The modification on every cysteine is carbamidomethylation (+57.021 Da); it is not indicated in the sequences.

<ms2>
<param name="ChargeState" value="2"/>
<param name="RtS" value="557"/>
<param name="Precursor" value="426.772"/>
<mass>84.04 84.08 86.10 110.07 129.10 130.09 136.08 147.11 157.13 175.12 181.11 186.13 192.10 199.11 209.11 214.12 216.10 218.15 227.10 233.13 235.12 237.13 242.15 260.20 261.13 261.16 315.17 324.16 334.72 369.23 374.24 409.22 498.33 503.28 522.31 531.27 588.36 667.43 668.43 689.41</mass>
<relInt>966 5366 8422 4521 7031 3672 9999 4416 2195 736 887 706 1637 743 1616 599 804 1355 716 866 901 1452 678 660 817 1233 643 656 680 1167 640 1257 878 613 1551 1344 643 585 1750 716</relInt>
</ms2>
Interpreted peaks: {"y1 +K": 147.11, "y2 +A": 218.15, "b2 +HA": 209.11, "b4 +SL": 409.22, "b5 +I": 522.31, "y1-H2O": 129.10, "y1-NH3": 130.09, "a2": 181.11, "K-NH3 immonium": 84.08, "L/I immonium": 86.10, "H immonium": 110.07}
Proposed peptides:
1. HASLILAK (confidence 0.99)
Modifications: none | Molecular formula: C39H69N11O10 | Calculated mass: 851.5229 Da | Precursor neutral mass: 851.529 Da

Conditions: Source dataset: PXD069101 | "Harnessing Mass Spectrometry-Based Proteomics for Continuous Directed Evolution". The sample material stems from Saccharomyces cerevisiae. The sample: method: nano C18 LC, Orbitrap Fusion DDA, label-free. Enzyme: trypsin. Peptide fragmentation: HCD.